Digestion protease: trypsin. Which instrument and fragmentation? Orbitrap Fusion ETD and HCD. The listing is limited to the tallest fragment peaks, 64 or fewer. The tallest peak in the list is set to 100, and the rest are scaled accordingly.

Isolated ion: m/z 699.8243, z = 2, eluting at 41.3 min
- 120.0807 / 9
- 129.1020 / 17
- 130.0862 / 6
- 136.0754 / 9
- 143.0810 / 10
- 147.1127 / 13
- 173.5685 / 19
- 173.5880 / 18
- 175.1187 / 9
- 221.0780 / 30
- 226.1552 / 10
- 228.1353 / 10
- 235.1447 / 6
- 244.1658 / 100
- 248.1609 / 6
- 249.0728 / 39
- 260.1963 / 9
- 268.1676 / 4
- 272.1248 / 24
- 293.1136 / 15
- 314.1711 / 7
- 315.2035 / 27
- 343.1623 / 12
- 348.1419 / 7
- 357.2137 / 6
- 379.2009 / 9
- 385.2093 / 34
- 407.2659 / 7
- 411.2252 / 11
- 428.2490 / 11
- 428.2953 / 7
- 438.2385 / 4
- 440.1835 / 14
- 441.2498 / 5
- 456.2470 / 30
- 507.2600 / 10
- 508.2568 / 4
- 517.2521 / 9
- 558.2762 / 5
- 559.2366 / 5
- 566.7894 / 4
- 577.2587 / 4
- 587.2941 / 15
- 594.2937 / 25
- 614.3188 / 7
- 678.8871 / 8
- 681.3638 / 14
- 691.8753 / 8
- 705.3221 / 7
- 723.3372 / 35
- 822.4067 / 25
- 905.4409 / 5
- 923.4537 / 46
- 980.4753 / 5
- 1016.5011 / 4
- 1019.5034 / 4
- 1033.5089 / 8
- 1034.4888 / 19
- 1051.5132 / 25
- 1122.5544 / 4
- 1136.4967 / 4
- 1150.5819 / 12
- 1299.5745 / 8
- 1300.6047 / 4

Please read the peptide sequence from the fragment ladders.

With a charge of 2+, the precursor at m/z 699.8243 amounts to 1397.634 Da as a neutral molecule.

Take water plus a proton (19.018) as the start and read the y series from the C-terminus:
y1 147.1127: +128.0949 = K
y2 248.1609: +101.0482 = T
y3 379.2009: +131.0400 = M
y ion 507.2600: +128.0591 = possibly Q, or A + G
y ion 594.2937: +87.0337 = S
y ion 723.3372: +129.0435 = E
y ion 822.4067: +99.0695 = V
y ion 923.4537: +101.0470 = T
y ion 1051.5132: +128.0595 = Q
y ion 1150.5819: +99.0687 = V
y ion 1299.5745: +148.9926 = C(+45.99)
MH+ - last y ion: 99.07 = V

Take a proton (1.007) as the start and read the b series from the N-terminus:
b2 249.0728: +248.0655 = possibly C(+45.99) + V, or M(+15.99) + T
b3 348.1419: +99.0691 = V

That gives VC(mmts)VQTVES(128.0591 Da)MTK; these steps do not settle the rest.

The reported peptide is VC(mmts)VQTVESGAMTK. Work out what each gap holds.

128.0591 = GA (calculated 128.059)
The whole peptide comes to 1397.635 Da, against 1397.634 measured.

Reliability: very high
Identified fragments:
129.1020: y1-H2O
130.0862: y1-NH3
147.1127: y1
221.0780: a2
228.1353: int. VQ
248.1609: y2
249.0728: b2
348.1419: b3
379.2009: y3
428.2490: int. VQTV
507.2600: y5
517.2521: y10-H2O^2+
559.2366: b5-H2O
566.7894: y11-H2O^2+
594.2937: y6
705.3221: y7-H2O
723.3372: y7
822.4067: y8
905.4409: y9-H2O
923.4537: y9
1033.5089: y10-H2O
1034.4888: y10-NH3
1051.5132: y10
1150.5819: y11
1299.5745: y12